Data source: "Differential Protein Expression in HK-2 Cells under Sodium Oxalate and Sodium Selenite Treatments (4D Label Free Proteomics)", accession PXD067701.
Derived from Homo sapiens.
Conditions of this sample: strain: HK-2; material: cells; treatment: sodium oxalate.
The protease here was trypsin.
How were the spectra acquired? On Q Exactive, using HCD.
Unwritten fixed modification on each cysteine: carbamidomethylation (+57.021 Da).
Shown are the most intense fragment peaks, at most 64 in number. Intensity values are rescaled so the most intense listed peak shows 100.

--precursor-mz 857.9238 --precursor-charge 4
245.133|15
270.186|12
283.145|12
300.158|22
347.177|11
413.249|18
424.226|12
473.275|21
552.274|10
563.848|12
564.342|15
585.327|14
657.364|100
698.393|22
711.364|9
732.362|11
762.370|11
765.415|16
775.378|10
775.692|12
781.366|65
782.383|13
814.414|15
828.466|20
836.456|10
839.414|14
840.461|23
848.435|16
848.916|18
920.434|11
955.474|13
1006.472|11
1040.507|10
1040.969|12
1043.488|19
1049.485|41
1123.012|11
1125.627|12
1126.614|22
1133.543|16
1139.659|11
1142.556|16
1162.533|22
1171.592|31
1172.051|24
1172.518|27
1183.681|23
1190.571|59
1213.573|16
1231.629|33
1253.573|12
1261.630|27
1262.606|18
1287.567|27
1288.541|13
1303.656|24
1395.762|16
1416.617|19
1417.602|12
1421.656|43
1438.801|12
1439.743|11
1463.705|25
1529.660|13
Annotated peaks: 473.275 = y5 | 657.364 = y7 +PS | 828.466 = y8 +K(carb) | 1139.659 = y11 +PTI | 347.177 = b3 +AFQ | 839.414 = b7 | 1162.533 = b10 +HGE
Top hit: AFQYVETHGEVCPANWTPDSPTIK(carb)PSPAASK
Match confidence: speculative, 35%
Observed mass: 3427.666 Da